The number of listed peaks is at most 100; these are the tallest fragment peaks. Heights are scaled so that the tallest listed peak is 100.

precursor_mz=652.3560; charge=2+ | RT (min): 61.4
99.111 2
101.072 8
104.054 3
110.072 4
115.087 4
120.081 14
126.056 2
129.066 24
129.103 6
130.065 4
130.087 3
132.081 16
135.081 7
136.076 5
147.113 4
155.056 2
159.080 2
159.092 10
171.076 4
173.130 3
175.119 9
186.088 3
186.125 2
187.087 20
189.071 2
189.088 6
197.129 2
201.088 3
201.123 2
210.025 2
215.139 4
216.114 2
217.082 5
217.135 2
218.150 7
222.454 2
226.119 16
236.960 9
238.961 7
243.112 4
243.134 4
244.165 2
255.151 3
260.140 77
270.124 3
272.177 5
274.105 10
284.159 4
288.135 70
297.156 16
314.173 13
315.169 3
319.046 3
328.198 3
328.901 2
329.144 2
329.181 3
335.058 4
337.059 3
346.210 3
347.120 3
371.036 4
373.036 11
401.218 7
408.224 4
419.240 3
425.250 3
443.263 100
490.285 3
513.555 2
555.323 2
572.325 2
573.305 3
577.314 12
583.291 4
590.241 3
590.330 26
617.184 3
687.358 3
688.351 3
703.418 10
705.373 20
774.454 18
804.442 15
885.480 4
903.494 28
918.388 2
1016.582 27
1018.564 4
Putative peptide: TWIEALFPQAK
Estimated probability: 99%
PTMs: none
Elemental formula: C63H94N14O16
Theoretical neutral mass: 1302.6972 Da
Explained intensity: 62%
Bonds covered: 9 of 10
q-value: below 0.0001
Source protein: Uncharacterized protein (FUG_LOCUS343162, A0A2H3HU43)
Position in protein: 191-201
Taxon: Gibberella zeae
Precursor neutral mass: 1302.697 Da
Fragment ions:
- 101.072: Imm-Q
- 120.081: Imm-F
- 129.103: y1-H2O
- 130.087: y1-NH3
- 147.113: y1
- 159.092: Imm-W
- 201.088: int. EA
- 201.123: y2-NH3
- 215.139: int. IE-CO
- 218.150: y2
- 226.119: int. PQ
- 243.134: int. IE
- 260.140: a2
- 270.124: b2-H2O
- 288.135: b2
- 297.156: int. PQA
- 314.173: int. IEA
- 328.198: y3-H2O
- 329.181: y3-NH3
- 346.210: y3
- 401.218: b3
- 425.250: y4-H2O
- 443.263: y4
- 573.305: y5-NH3
- 583.291: b5-H2O
- 590.330: y5
- 703.418: y6
- 774.454: y7
- 885.480: y8-H2O
- 903.494: y8
- 1016.582: y9

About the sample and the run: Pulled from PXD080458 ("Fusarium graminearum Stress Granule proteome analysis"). The sample was sourced from Fusarium graminearum. The sample: extract: stress granule-enriched fraction. Protein digestion was performed with trypsin. These spectra were measured on Q Exactive.